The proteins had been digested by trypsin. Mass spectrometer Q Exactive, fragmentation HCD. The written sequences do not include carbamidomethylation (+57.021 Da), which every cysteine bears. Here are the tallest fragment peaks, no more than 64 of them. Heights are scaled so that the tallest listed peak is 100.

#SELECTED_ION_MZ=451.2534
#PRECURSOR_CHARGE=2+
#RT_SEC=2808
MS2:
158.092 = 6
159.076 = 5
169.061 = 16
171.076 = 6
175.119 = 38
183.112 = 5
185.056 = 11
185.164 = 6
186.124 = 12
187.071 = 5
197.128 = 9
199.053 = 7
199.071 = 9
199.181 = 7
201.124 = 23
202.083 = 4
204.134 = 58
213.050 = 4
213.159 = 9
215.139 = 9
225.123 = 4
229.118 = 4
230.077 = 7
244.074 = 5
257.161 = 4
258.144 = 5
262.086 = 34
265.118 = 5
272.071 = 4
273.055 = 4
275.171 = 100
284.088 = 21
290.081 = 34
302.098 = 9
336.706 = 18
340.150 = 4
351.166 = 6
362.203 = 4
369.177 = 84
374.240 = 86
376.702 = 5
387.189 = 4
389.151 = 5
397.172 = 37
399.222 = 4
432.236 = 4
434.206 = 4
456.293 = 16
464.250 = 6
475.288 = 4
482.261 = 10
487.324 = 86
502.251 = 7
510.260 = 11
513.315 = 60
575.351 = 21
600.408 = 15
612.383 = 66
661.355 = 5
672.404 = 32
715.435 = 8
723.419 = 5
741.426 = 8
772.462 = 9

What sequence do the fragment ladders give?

The 2+ precursor at m/z 451.2534 corresponds to a neutral mass of 900.492 Da.

Reading from the C-terminal end, the y series starts at water plus a proton (19.018):
y2 204.134: +185.116 = a gap that may be G + K (this step gives no order)
y3 275.171: +71.037 = A
y4 374.240: +99.069 = V
y5 487.324: +113.084 = L/I
y6 600.408: +113.084 = L/I
y7 715.435: +115.027 = D
y8 772.462: +57.027 = G
What remains between the final y ion and the whole peptide (MH+)? 129.04 = E

b ladder from the N-terminus, baseline proton = 1.007:
b(n) 187.071: +186.064 = a gap that may be W, or A + D, or E + G (this step gives no order)
b(n) 302.098: +115.027 = D

Partial sequence: EGDLLVA(185.116 Da). Each L may be isoleucine.

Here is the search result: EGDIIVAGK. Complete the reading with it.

GK accounts for the 185.116 gap (calc. 185.116).
Peptide mass: 900.492 Da (calculated).

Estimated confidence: 99%
Peak labels: 204.13 = y2; 275.17 = y3; 374.24 = y4; 487.32 = y5; 600.41 = y6; 715.44 = y7; 772.46 = y8; 187.07 = b2; 302.10 = b3; 186.12 = y2-H2O; 257.16 = y3-H2O; 258.14 = y3-NH3; 169.06 = b2-H2O; 284.09 = b3-H2O; 397.17 = b4-H2O; 510.26 = b5-H2O; 159.08 = a2; 185.16 = IV-CO internal; 201.12 = DI-CO internal; 213.16 = IV internal; 229.12 = DI internal; 399.22 = GDII internal